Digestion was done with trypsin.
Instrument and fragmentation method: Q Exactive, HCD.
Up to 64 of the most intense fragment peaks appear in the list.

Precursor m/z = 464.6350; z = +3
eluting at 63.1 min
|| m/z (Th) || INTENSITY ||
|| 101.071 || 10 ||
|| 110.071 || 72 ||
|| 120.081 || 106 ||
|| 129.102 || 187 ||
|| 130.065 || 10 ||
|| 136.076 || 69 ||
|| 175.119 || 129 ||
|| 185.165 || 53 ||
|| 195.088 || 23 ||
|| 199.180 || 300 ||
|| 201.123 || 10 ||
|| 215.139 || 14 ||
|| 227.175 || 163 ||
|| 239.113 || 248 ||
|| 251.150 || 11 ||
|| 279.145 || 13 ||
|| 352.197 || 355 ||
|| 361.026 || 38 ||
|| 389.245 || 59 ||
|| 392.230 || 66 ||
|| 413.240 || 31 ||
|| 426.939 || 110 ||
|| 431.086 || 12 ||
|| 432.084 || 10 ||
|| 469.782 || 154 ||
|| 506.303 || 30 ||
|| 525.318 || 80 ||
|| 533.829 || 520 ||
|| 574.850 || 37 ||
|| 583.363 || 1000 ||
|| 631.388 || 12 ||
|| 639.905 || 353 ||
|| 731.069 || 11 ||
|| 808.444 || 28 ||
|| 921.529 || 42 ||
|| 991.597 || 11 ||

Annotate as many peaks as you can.
| m/z | ion |
|---|---|
| 120.08 | imm. F |
| 136.08 | imm. Y |
| 175.12 | y1 |
| 199.18 | a2 |
| 227.18 | b2 |
| 389.25 | y9^3 |
| 413.24 | y6^2 |
| 426.94 | y10^3 |
| 469.78 | y7^2 |
| 506.30 | y4 |
| 525.32 | y8-NH3^2 |
| 533.83 | y8^2 |
| 574.85 | y9-NH3^2 |
| 583.36 | y9^2 |
| 631.39 | y10-NH3^2 |
| 639.91 | y10^2 |
| 808.44 | y6-NH3 |
| 921.53 | y7-NH3 |

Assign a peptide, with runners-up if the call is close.
LLVKLYRFLAR (confidence 0.99)